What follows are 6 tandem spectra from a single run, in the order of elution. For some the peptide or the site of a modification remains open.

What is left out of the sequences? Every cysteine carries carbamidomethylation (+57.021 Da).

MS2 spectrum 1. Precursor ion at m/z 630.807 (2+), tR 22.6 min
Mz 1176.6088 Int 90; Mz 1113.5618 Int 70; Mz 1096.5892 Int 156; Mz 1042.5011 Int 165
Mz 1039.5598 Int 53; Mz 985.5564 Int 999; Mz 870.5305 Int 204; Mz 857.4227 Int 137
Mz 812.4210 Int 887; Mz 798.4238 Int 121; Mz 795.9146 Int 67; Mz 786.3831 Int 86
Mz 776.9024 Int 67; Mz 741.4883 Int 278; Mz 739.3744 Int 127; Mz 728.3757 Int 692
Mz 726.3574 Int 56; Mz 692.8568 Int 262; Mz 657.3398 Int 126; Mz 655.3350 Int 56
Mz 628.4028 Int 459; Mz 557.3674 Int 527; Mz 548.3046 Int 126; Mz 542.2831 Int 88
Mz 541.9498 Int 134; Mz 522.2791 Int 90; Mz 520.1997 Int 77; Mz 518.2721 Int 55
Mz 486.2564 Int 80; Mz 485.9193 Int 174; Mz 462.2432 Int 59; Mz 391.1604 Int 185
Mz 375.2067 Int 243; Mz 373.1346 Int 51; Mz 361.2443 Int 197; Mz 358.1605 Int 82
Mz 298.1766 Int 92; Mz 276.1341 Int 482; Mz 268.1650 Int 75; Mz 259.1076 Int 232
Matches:
  FAGQATYFPMK, probability 0.99
Taxon: Myxococcus xanthus
Specificity: one end was not made by the enzyme
Order not fixed by the main ion series: F1-A2, T6-Y7, P9-K11
Explained peaks:
375.2067,y3
522.2791,y4
786.3831,y6
857.4227,y7
1042.5011,y9
276.1341,b3

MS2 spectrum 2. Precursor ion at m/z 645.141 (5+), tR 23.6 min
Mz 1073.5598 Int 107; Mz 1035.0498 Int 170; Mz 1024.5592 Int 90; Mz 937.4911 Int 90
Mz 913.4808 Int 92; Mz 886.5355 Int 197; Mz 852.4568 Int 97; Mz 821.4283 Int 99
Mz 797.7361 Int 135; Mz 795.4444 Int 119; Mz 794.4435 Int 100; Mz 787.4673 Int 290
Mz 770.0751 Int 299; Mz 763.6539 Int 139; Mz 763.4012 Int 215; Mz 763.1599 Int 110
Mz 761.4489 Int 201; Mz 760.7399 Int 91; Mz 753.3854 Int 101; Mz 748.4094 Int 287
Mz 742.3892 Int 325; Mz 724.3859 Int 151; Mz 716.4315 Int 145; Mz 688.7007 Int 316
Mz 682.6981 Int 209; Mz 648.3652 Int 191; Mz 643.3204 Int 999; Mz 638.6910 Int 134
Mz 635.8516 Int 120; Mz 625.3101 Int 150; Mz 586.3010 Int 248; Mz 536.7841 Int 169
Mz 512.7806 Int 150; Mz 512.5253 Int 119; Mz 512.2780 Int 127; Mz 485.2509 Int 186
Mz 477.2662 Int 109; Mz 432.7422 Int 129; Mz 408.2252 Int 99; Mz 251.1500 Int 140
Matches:
  ATPAAPAPAAEKPVEKPGHQVTSPFVGTFYR, probability 0.90
Taxon: Myxococcus xanthus
Specificity: one end was not made by the enzyme
Order not fixed by the main ion series: A1-A5, P6-A9, A10-V21, S23-F25, F29-R31
Explained peaks:
485.2509,y3
586.3010,y4
643.3204,y5
742.3892,y6
1073.5598,y9
937.4911,y26^3
748.4094,b9
1024.5592,b21^2
625.3101,y5-H2O
724.3859,y6-H2O
408.2252,internal PAAPA

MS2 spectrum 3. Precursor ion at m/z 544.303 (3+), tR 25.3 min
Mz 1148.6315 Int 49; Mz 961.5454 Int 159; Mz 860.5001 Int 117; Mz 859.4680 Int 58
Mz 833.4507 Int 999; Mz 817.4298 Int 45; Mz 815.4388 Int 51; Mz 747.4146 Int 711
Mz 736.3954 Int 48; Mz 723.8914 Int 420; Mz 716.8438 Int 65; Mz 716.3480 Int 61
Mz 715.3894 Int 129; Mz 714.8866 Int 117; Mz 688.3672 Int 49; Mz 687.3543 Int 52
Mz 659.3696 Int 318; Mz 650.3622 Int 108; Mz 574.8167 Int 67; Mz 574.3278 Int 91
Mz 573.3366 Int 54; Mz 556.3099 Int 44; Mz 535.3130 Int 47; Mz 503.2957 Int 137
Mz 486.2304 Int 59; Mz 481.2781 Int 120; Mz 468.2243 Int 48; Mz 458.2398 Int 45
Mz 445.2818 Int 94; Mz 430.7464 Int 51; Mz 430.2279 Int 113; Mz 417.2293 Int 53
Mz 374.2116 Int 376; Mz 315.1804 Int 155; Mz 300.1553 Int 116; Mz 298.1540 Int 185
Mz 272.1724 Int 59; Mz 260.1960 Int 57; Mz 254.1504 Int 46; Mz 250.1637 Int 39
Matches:
  ALEGLWKPYQGGALK, probability 0.99
Taxon: Myxococcus xanthus
Specificity: one end was not made by the enzyme
Order not fixed by the main ion series: A1-L2, G4-W6, G11-A13, L14-K15
Explained peaks:
260.1960,y2
445.2818,y5
573.3366,y6
736.3954,y7
833.4507,y8
417.2293,y8^2
961.5454,y9
481.2781,y9^2
659.3696,y12^2
723.8914,y13^2
556.3099,y6-NH3
714.8866,y13-H2O^2
300.1553,internal LEG
315.1804,internal WK
715.3894,y13-H2O^2 isotope

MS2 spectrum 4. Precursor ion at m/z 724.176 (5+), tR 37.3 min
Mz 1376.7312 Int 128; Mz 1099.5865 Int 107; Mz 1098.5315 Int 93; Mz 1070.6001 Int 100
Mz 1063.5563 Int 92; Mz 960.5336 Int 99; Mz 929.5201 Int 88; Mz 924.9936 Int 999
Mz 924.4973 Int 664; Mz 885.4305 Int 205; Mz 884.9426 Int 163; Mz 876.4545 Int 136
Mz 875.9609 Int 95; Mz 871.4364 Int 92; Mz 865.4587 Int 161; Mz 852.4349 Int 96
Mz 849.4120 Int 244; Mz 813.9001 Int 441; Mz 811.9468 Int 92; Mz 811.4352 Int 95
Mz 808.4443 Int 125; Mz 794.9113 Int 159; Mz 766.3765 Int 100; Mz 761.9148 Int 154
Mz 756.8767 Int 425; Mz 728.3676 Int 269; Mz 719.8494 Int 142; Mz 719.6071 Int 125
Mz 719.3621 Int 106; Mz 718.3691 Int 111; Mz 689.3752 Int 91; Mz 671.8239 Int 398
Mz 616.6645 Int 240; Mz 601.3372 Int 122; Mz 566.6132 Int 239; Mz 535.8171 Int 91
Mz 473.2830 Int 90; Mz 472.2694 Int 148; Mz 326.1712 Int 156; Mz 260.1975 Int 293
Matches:
  KCASVAAMAHAPFIGNAAPEVFGEESFLKLPDLK isolated at M+1, probability 0.90
Order not fixed by the main ion series: K1-A11, P12-F13, F22-L30, P31-D32, L33-K34
Explained peaks:
260.1975,y2
472.2694,y4
761.9148,y13^2
811.4352,y14^2
875.9609,y15^2
924.4973,y16^2
616.6645,y16^3
1098.5315,b11
671.8239,b13^2
728.3676,b14^2
756.8767,b15^2
813.9001,b16^2
849.4120,b17^2
566.6132,b17^3
884.9426,b18^2
719.3621,b14-H2O^2
719.8494,b14-NH3^2
326.1712,internal PEV
924.9936,y16^2 isotope

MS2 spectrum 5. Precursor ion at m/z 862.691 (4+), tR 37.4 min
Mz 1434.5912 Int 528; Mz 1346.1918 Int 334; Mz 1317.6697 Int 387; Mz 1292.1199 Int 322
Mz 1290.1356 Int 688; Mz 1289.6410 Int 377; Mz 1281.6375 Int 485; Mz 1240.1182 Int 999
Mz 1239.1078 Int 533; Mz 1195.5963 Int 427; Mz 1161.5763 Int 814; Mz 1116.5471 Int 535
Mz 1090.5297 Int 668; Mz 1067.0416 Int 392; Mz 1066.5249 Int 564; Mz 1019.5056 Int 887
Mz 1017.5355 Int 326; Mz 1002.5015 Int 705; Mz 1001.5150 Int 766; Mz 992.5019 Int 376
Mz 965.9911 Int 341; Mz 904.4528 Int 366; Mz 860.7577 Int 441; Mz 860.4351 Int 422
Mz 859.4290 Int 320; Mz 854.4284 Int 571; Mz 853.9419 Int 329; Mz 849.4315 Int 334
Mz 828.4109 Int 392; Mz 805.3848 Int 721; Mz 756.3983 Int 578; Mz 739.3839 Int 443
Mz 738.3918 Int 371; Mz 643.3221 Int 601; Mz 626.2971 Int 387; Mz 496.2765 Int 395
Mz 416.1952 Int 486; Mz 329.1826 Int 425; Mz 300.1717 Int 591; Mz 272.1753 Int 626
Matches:
  INTQWLLTSGTTEANAWK(bio)STLVGHDTFTK isolated at M+1, probability 0.40
Explained peaks:
496.2765,y4
805.3848,y7
904.4528,y8
1017.5355,y9
965.9911,y15^2
1001.5150,y16^2
1116.5471,y18^2
1195.5963,y20^2
1239.1078,y21^2
1289.6410,y22^2
329.1826,b3
643.3221,b5
756.3983,b6
992.5019,y16-H2O^2
626.2971,b5-NH3
738.3918,b6-H2O
739.3839,b6-NH3
416.1952,internal TQW
1290.1356,y22^2 isotope

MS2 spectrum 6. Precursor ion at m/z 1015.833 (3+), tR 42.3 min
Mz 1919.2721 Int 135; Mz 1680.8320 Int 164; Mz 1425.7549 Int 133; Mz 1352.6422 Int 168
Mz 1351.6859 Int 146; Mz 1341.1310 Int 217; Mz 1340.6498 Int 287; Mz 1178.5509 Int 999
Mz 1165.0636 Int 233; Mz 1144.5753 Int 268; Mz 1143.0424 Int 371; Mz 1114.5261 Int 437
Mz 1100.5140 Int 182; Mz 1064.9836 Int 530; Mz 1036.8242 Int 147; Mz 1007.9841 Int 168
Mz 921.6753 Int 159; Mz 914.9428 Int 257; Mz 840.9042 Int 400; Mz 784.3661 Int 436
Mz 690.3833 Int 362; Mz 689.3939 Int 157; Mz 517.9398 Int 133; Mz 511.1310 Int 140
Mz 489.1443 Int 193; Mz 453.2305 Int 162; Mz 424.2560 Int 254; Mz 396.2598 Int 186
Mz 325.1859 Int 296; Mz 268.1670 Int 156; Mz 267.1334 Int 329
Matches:
  MALHYAEEHLGVTDIFGEDVGAPLGGVFT, probability 0.90
Specificity: one end was not made by the enzyme
Order not fixed by the main ion series: M1-H4, Y5-D14, F16-D19, P23-G26, F28-T29
Explained peaks:
267.1334,y2
690.3833,y7
453.2305,b4
784.3661,b14^2
1680.8320,b15
840.9042,b15^2
1064.9836,b19^2
1114.5261,b20^2
1143.0424,b21^2
1178.5509,b22^2
1340.6498,b26^2
268.1670,internal PLG
325.1859,internal VGAP
424.2560,internal PLGGV

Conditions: Sampled organism(s): Myxococcus xanthus. The sample: material: cells; treatment: biotin 100 µM and cephalexin 35 µg/ml; time: 4 h; medium: 1% CTT liquid medium; extract: streptavidin enrichment of biotinylated proteins, on-bead tryptic digest. Digestion of the proteins employed trypsin. Acquired on Orbitrap Exploris 480 with HCD.